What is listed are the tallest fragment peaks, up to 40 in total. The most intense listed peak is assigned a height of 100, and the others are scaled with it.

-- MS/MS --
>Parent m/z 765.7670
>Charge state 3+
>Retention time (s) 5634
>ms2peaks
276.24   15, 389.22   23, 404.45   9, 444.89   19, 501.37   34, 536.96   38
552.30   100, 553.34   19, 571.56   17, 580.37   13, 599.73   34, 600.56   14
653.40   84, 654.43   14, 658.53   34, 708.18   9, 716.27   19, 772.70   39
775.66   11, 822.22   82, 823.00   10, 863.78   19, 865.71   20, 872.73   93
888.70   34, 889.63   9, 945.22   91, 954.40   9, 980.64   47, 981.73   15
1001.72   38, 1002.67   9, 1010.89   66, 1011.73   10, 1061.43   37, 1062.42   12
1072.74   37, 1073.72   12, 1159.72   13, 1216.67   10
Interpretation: (itraq8)-VQENLLASGVDLVTYITR - almost certain, 99%
Molecular formula: C95[13C]7H171N26[15N]O32
Theoretical neutral mass: 2294.2789 Da
Precursor error: +0.1 ppm
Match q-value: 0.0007
From protein: V-type proton ATPase subunit C 1 (Atp6v1c1, Q5FVI6)
Observed mass: 2294.279 Da
Fragment annotation:
- 276.24: y2
- 389.22: y3
- 404.45: b1
- 444.89: b5(2+)
- 552.30: y4
- 553.34: y4 M+1
- 653.40: y5
- 654.43: y5 M+1
- 658.53: b10(2+)
- 716.27: b11(2+)
- 772.70: b12(2+)
- 775.66: b4
- 822.22: b13(2+)
- 863.78: b14-H2O(2+)
- 865.71: y7
- 872.73: b14(2+)
- 888.70: b5
- 889.63: b5 M+1
- 945.22: b15-H2O(2+)
- 954.40: b15(2+)
- 980.64: y8
- 981.73: y8 M+1
- 1001.72: b6
- 1002.67: b6 M+1
- 1010.89: b16(2+)
- 1061.43: b17(2+)
- 1072.74: b7
- 1073.72: b7 M+1
- 1159.72: b8
- 1216.67: b9

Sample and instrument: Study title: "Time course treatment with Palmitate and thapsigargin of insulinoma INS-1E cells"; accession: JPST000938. The biological source of the sample is Rattus rattus. Sample details: material: INS-1E insulinoma cells; strain: INS-1E. Proteins were digested with trypsin. Spectra were recorded on LTQ Orbitrap Velos using CID fragmentation. Fragments were measured at unit resolution, so match them within 0.5 m/z.